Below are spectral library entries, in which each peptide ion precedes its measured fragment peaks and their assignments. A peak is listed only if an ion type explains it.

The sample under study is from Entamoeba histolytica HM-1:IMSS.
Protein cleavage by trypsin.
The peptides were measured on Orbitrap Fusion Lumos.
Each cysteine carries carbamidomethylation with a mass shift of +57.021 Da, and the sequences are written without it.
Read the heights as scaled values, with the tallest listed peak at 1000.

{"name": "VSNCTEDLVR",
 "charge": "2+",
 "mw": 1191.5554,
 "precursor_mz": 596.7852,
 "x": [133.043, 159.113, 175.119, 187.108, 301.151, 387.271, 502.298, 631.338, 732.388, 892.422, 989.432, 1006.465, 1075.489, 1076.467, 1093.494],
 "h": [220, 349, 593, 359, 115, 247, 351, 505, 1000, 645, 153, 392, 172, 153, 514],
 "assignment": ["imm. C(cam)", "a2", "y1", "b2", "b3", "y3", "y4", "y5", "y6", "y7", "y8-NH3", "y8", "y9-H2O", "y9-NH3", "y9"]}
Conf.: 99%

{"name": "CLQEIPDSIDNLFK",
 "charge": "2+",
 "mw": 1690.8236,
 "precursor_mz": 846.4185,
 "x": [183.113, 201.123, 213.087, 229.118, 230.113, 240.098, 242.150, 246.127, 258.109, 274.122, 294.181, 300.119, 343.163, 353.182, 371.193, 385.154, 402.181, 503.228, 513.214, 514.195, 521.309, 524.770, 528.230, 531.223, 616.313, 636.335, 642.271, 644.307, 836.451, 951.485, 1030.522, 1031.510, 1048.530, 1161.613, 1272.649, 1290.657, 1401.692, 1418.714],
 "h": [45, 56, 25, 60, 27, 33, 43, 453, 246, 214, 52, 33, 29, 31, 132, 43, 308, 44, 42, 52, 111, 32, 65, 357, 43, 95, 60, 42, 113, 47, 29, 58, 1000, 121, 28, 91, 70, 45],
 "assignment": ["internal SI-H2O", "internal SI", "internal PD", "internal ID", "internal QE-CO", "internal QE-H2O", "internal LQ", "a2", "internal QE", "b2", "y2", "internal PDS", "internal IDN", "internal LQE-H2O", "internal LQE", "b3-NH3", "b3", "a4", "b4-H2O", "b4-NH3", "y4", "y9^2+", "internal PDSID", "b4", "a5", "y5", "internal PDSIDN", "b5", "y7", "y8", "y9-H2O", "y9-NH3", "y9", "y10", "y11-H2O", "y11", "y12-NH3", "y12"]}
Conf.: 99%

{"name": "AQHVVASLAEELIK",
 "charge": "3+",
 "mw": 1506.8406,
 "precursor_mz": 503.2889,
 "x": [157.133, 159.076, 173.092, 173.128, 185.129, 200.104, 201.087, 201.123, 209.140, 215.140, 237.135, 242.186, 243.134, 259.092, 260.197, 319.152, 330.130, 336.203, 337.162, 351.705, 354.165, 372.177, 373.281, 407.239, 408.234, 436.230, 443.214, 484.313, 507.307, 528.302, 535.299, 606.336, 613.355, 631.366, 665.373, 675.356, 693.367, 702.403, 788.438, 806.448, 815.486, 877.490, 902.521],
 "h": [57, 34, 104, 229, 42, 32, 265, 57, 65, 32, 112, 37, 81, 114, 264, 59, 344, 56, 437, 30, 52, 151, 131, 33, 115, 452, 291, 50, 44, 44, 320, 216, 78, 426, 43, 306, 341, 1000, 78, 41, 136, 33, 89],
 "assignment": ["internal LA-CO", "internal AS", "internal AE-CO", "internal SL-CO", "internal LA", "b2", "internal AE", "internal SL", "internal HV-CO", "internal EL-CO", "internal HV", "y2-H2O", "internal EL", "internal EE", "y2", "b3-H2O", "internal AEE", "internal HVV", "b3", "y6^2+", "internal EEL-H2O", "internal EEL", "y3", "internal HVVA", "a4", "b4", "internal LAEE", "y4-H2O", "a5", "y10-NH3^2+", "b5", "b6", "y5-H2O", "y5", "a7", "b7-H2O", "b7", "y6", "b8-H2O", "b8", "y7", "b9", "y8"]}
Conf.: 99%

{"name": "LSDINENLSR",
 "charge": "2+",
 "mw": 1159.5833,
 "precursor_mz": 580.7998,
 "x": [158.092, 173.128, 175.119, 183.113, 201.123, 203.066, 216.098, 228.134, 229.118, 244.093, 262.152, 298.140, 316.150, 375.235, 489.277, 618.317, 714.353, 715.333, 732.363, 845.447, 881.441, 943.453, 960.471, 1029.494, 1030.479, 1047.505],
 "h": [92, 586, 415, 107, 511, 38, 56, 70, 52, 72, 117, 262, 386, 85, 246, 219, 39, 92, 1000, 376, 110, 55, 641, 88, 93, 692],
 "assignment": ["y1-NH3", "a2", "y1", "b2-H2O", "b2", "internal SD", "internal NE-CO", "internal IN", "internal DI", "internal NE", "y2", "b3-H2O", "b3", "y3", "y4", "y5", "y6-H2O", "y6-NH3", "y6", "y7", "b8-H2O", "y8-NH3", "y8", "y9-H2O", "y9-NH3", "y9"]}
Conf.: 99%

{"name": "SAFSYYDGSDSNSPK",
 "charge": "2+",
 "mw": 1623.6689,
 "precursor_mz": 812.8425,
 "x": [159.076, 207.113, 217.097, 223.108, 226.155, 235.108, 244.166, 251.103, 288.134, 306.145, 331.198, 375.166, 393.177, 442.161, 445.241, 532.272, 538.229, 647.296, 734.333, 791.352, 888.370, 889.355, 906.379, 1052.415, 1069.442, 1215.485, 1232.506, 1301.529, 1319.537, 1466.606],
 "h": [291, 99, 83, 148, 41, 190, 228, 116, 55, 272, 137, 272, 126, 41, 66, 229, 84, 87, 86, 551, 54, 67, 719, 70, 1000, 38, 439, 61, 452, 53],
 "assignment": ["b2", "internal FS-CO", "internal FS-H2O", "internal SY-CO", "y2-H2O", "internal FS", "y2", "internal SY", "b3-H2O", "b3", "y3", "b4-H2O", "b4", "internal YYD", "y4", "y5", "b5-H2O", "y6", "y7", "y8", "y9-H2O", "y9-NH3", "y9", "y10-NH3", "y10", "y11-NH3", "y11", "y12-H2O", "y12", "y13"]}
Conf.: 99%

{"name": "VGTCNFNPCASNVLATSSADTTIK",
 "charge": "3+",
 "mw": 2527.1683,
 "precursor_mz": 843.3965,
 "x": [185.128, 202.082, 230.096, 258.091, 260.197, 301.151, 329.127, 361.245, 416.159, 462.292, 515.190, 530.202, 577.319, 629.271, 648.356, 662.262, 735.388, 775.318, 776.302, 793.329, 822.420, 890.382, 905.457, 923.467, 976.495, 994.504, 1050.412, 1089.577, 1107.587, 1121.448, 1190.471, 1206.655, 1208.479, 1305.506, 1322.523, 1421.592],
 "h": [75, 126, 66, 101, 83, 78, 110, 117, 65, 241, 68, 199, 127, 384, 163, 118, 339, 112, 319, 543, 465, 85, 77, 808, 190, 1000, 104, 176, 825, 134, 79, 91, 73, 74, 201, 137],
 "assignment": ["internal LA", "internal SN", "internal PC-CO", "internal PC", "y2", "internal SNV", "internal PCA", "y3", "internal PCAS", "y4", "b5-NH3", "internal PCASN", "y5", "internal PCASNV", "y6", "b6-NH3", "y7", "b7-H2O", "b7-NH3", "b7", "y8", "b8", "y9-H2O", "y9", "y10-H2O", "y10", "b9", "y11-H2O", "y11", "b10", "b11-H2O", "y12", "b11", "b12-NH3", "b12", "b13"]}
Conf.: 99%